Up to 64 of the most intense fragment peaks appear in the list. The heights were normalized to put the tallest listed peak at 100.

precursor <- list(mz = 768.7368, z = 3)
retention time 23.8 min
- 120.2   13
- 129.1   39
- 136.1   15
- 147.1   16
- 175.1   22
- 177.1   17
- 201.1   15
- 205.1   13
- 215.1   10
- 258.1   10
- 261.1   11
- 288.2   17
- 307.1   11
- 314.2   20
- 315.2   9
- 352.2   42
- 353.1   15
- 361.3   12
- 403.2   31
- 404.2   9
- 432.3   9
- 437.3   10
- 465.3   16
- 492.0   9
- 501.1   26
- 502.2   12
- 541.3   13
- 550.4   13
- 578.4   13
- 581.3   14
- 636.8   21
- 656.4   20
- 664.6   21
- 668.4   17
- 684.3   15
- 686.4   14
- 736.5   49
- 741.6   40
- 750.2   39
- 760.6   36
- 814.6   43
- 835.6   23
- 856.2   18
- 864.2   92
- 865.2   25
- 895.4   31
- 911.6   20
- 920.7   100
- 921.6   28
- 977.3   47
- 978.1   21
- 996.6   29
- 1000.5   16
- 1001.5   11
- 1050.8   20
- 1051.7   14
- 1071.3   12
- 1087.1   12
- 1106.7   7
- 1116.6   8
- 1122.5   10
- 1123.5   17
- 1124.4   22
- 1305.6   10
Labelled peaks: 120.2 [F immonium] | 129.1 [y1-H2O] | 147.1 [y1] | 177.1 [a2] | 201.1 [y2-NH3] | 205.1 [b2] | 352.2 [b3] | 403.2 [y4] | 404.2 [y4 isotope] | 432.3 [y8++ or b8++] | 465.3 [b4] | 578.4 [b5] | 750.2 [y14++ or b14++] | 814.6 [y15++] | 864.2 [y16++] | 911.6 [y17-H2O++] | 920.7 [y17++] | 977.3 [y18++] | 1000.5 [y9] | 1001.5 [y9 isotope] | 1050.8 [y19++] | 1124.4 [y20++]
Peptide: GFFLLVEGGRIDHGHHEGKAK (prob. 99%)
Chemical formula: C104H158N32O28
Monoisotopic mass: 2303.1923 Da
Explained intensity: 46%
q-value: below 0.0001

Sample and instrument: Organism: Mus musculus. Experimental condition: strain: TX1072 female embryonic stem cell line or derived clone; material: embryonic stem cell nuclear extract; extract: anti-FLAG immunoprecipitation, on-bead digest. Peptides were produced with trypsin as the protease. MS instrument: Orbitrap Fusion | fragmentation: HCD. Expect fragment mass errors of up to 0.5 m/z.